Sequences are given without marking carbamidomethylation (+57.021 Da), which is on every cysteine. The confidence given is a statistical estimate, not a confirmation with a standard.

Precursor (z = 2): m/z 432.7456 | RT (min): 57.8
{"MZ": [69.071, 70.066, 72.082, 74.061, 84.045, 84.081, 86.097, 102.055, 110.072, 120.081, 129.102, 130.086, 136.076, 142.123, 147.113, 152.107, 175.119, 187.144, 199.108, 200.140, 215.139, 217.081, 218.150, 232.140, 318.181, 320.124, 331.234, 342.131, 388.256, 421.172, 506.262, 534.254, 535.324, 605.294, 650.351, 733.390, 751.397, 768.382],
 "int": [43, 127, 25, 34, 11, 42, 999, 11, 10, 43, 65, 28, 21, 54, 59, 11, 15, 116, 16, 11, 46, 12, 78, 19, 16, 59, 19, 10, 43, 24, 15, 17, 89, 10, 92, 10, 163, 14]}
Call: ITDFGLAK
P(correct): 99%
Other contenders: nothing close
Molecular formula: C40H65N9O12
Calculated mass: 863.4753 Da
Precursor mass error: +1.6 ppm
Backbone bonds with an ion: 7 of 7
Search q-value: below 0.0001
Protein: Epidermal growth factor receptor (EGFR, P00533)
Residues: 853-860
Protein's organism: Homo sapiens
Measured neutral mass: 863.477 Da
Order not fixed by the main ion series: none
Peak identities:
147.113 y1 +K
218.150 y2 +A
331.234 y3 +L
388.256 y4 +G
535.324 y5 +F
650.351 y6 +D
751.397 y7 +T
215.139 b2 +IT
534.254 b5 +DFG
129.102 y1-H2O
130.086 y1-NH3
200.140 y2-H2O
733.390 y7-H2O
187.144 a2
506.262 a5
217.081 internal TD
318.181 internal FGL
320.124 internal DFG
421.172 internal TDFG
74.061 imm. T
84.081 imm. K-NH3
86.097 imm. L/I
120.081 imm. F

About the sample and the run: The analysed material came from Homo sapiens. Protein digestion was performed with trypsin. The mass spectrometer used was Q Exactive Plus, with HCD as the fragmentation method.